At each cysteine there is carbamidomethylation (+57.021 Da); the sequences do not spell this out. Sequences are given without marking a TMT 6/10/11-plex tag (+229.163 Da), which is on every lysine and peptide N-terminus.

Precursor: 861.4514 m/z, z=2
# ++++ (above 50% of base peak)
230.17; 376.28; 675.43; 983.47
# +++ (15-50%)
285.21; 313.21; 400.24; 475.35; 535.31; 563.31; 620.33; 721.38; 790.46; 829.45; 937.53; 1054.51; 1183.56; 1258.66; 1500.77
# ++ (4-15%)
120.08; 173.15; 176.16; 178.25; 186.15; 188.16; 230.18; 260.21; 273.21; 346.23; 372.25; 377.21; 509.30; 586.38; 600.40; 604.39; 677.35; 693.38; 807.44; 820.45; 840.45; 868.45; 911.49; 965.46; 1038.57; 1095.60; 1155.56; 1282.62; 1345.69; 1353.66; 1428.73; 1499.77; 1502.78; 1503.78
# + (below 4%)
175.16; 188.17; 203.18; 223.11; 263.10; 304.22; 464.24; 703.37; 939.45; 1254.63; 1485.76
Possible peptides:
  M(ox)SYGTFDAEVK (0.99)
Modifications: oxidation on M1 | Precursor error: +7.8 ppm | Intensity explained: 67% | Protein: Cytochrome bd ubiquinol oxidase subunit I (Dhaf_1310, B8G248) | Residues: 291-301 | Species: Desulfitobacterium hafniense | Cleavage: one end was not made by the enzyme
Labelled peaks:
120.08,imm(F)
230.17,intact tag
376.28,y(1)
377.21,b(1)
400.24,b(2)-CH4SO
464.24,b(2)
475.35,y(2)
563.31,b(3)-CH4SO
586.38,y(3)-H2O
604.39,y(3)
620.33,b(4)-CH4SO
675.43,y(4)
721.38,b(5)-CH4SO
790.46,y(5)
829.45,precursor-CH4SO²⁺
868.45,b(6)-CH4SO
937.53,y(6)
983.47,b(7)-CH4SO
1038.57,y(7)
1054.51,b(8)-CH4SO
1095.60,y(8)
1183.56,b(9)-CH4SO
1258.66,y(9)
1282.62,b(10)-CH4SO
1345.69,y(10)

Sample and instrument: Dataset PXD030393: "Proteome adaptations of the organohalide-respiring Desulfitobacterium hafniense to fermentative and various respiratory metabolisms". The sample originates from Desulfitobacterium hafniense DCB-2. Digestion of the proteins employed trypsin. These are HCD spectra acquired on Orbitrap Fusion Lumos.